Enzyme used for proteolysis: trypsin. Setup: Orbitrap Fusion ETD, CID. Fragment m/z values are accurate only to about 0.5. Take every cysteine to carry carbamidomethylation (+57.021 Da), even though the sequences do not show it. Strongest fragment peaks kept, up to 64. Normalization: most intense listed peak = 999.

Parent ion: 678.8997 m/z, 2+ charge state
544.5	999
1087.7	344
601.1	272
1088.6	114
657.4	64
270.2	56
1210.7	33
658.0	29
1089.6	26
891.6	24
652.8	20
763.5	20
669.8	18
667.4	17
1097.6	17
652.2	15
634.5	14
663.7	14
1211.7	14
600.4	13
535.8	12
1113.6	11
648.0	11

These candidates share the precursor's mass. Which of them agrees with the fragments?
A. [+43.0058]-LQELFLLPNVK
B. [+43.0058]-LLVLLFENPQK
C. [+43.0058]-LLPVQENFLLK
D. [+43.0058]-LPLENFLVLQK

Which one? C, [+43.0058]-LLPVQENFLLK. Matching b and y ions: 2 for A, 5 for B, 9 for C and 3 for D.

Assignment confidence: 0.85
Assigned peaks: 891.6 is y7, 1087.7 is y9, 544.5 is y9(2+), 601.1 is y10(2+), 270.2 is b2, 1097.6 is b9, 1210.7 is b10, 1088.6 is y9 iso1, 1211.7 is b10 iso1